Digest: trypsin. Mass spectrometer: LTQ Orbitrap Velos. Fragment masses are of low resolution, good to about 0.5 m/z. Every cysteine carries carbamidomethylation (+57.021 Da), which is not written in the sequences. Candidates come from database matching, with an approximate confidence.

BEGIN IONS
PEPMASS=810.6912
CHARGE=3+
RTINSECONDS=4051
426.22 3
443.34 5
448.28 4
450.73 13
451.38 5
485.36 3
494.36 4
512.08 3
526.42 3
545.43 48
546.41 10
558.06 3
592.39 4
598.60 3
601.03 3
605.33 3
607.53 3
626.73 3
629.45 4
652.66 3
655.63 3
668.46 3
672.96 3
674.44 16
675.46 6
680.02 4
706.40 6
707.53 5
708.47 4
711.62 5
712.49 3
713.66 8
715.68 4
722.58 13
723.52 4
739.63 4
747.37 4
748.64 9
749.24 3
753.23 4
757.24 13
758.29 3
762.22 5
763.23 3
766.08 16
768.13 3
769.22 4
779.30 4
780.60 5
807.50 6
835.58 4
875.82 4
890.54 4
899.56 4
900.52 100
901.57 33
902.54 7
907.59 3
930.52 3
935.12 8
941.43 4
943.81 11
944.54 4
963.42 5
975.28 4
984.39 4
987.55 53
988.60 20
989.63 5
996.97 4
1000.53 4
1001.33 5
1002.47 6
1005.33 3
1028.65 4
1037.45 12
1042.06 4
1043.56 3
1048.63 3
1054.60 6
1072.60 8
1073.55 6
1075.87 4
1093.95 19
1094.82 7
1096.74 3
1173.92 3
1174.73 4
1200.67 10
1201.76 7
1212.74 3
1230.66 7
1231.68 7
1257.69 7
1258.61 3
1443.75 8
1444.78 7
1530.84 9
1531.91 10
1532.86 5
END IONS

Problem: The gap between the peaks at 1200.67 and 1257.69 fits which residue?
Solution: Subtraction gives 57.02, which matches the residue mass of glycine (G) (57.02).

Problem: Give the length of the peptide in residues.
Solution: Its length is 20 residues.

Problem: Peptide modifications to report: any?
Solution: No, none.

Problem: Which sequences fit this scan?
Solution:
1) SWDHLTCTAQGWSPEEPCLR (99%)

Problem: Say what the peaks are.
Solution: y3+ +CLR (448.28), y4+ +P (545.43), y5+ +E (674.44), y8+ +SPE (987.55), y10+ +GW (1230.66), y11++ +Q (680.02), b4+ (526.42), b9+ (1072.60), b10+ +Q (1200.67), b11+ +G (1257.69), b12+ +W (1443.75), b12++ (722.58), b16++ (943.81), b9-H2O+ (1054.60), b12-H2O++ (713.66), b7++ or y7++ (450.73), b13-H2O++ or y13-H2O++ (757.24), y13++ or b13++ (766.08), y7+ or b7+ (900.52), y13+ or b13+ (1530.84), y4+ iso1 (546.41), y5+ iso1 (675.46), y8+ iso1 (988.60), b9+ iso1 (1073.55), b10+ iso1 (1201.76), y10+ iso1 (1231.68), b11+ iso1 (1258.61), b12+ iso1 (1444.78)

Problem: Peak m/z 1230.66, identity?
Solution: What appears at m/z 1230.66 is y10+, namely the last 10 residues (GWSPEEPCLR), charge 1+.

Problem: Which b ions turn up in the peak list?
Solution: b4, b9, b10, b11, b12 and b16.

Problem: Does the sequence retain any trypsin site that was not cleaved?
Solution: No site was missed.

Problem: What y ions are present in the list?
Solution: y3, y4, y5, y8, y10 and y11.